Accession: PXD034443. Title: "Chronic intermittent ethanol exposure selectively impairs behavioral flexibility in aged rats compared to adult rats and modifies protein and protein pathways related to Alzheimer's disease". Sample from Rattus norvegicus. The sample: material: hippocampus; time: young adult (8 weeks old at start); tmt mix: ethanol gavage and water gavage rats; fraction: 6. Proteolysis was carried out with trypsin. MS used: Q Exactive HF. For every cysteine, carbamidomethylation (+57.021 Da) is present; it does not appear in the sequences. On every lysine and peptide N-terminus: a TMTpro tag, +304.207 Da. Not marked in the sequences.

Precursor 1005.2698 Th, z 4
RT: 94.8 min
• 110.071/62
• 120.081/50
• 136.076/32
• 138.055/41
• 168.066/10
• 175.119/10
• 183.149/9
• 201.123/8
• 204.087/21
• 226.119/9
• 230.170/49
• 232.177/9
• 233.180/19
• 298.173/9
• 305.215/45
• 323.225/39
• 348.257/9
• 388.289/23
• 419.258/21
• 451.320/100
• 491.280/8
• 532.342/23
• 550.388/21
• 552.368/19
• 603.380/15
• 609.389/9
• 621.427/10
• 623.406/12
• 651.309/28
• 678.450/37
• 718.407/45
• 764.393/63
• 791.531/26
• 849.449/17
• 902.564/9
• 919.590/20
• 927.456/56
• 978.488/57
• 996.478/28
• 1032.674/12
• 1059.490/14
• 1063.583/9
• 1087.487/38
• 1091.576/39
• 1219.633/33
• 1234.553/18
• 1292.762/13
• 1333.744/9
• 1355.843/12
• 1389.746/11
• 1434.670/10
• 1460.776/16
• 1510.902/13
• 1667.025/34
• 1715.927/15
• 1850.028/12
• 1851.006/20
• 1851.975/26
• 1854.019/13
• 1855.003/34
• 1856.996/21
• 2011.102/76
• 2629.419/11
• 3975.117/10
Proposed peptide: GECLYCFVTLCDGHTFSPTLTEELKK [90%]
Formula: C160[13C]21H284N36[15N]6O53S3
Theoretical neutral mass: 4017.0508 Da
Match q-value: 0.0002
Protein match: Propionate--CoA ligase (Acss2, A0A8I6GJ11)
Protein positions: 635-660
Taxon: Rattus norvegicus
Order taken from the database: G1-E2, V8-T9, L10-S17, P18-L20, T21-K25
What each peak is: 451.320 y1, 1355.843 y6, 1667.025 y9, 491.280 b2, 651.309 b3, 764.393 b4, 927.456 b5, 1087.487 b6, 1234.553 b7, 1434.670 b9, 1059.490 a6, 110.071 Imm-H, 120.081 Imm-F, 136.076 Imm-Y, 305.215 cleaved tag